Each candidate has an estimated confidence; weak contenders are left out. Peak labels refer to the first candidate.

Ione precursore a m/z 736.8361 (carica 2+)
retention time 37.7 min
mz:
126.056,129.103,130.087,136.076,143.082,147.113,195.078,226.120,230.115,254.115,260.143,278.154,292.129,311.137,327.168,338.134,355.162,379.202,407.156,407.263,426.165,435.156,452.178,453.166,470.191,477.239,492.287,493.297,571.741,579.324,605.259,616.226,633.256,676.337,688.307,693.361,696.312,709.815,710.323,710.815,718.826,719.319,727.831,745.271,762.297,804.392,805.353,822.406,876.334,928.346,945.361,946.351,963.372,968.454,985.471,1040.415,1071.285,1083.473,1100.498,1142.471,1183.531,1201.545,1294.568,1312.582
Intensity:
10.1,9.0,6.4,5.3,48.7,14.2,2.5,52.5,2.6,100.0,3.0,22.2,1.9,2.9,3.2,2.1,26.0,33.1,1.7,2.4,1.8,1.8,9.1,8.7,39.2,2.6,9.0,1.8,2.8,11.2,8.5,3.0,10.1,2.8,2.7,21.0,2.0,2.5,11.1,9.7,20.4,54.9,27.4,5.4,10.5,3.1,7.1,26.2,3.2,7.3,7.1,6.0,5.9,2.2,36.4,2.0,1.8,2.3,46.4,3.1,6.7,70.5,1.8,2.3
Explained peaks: 147.113 [y_1 +K], 278.154 [y_2 +M], 379.202 [y_3 +T], 492.287 [y_4 +L], 579.324 [y_5 +S], 693.361 [y_6 +N], 822.406 [y_7 +E], 985.471 [y_8 +Y], 1100.498 [y_9 +D], 1201.545 [y_10 +T], 129.103 [y_1-H2O], 130.087 [y_1-NH3], 260.143 [y_2-H2O], 676.337 [y_6-NH3], 804.392 [y_7-H2O], 1083.473 [y_9-NH3], 1183.531 [y_10-H2O], 1312.582 [y_11-NH3], 254.115 [b_2-H2O], 355.162 [b_3-H2O], 470.191 [b_4-H2O], 633.256 [b_5-H2O], 762.297 [b_6-H2O], 876.334 [b_7-H2O], 963.372 [b_8-H2O], 727.831 [p-H2O++], 230.115 [internal-QT], 407.156 [internal-YEN], 136.076 [imm(Y)]
Top hit: (ac)-TQTDYENSLTMK
Posterior probability: 0.99
Mass error: +5.1 ppm
Neutral mass: 1471.658 Da
Residues whose order the peaks leave open: T1-Q2

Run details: The sample comes from Homo sapiens. Proteolytic enzyme: trypsin. Dissociation method: HCD.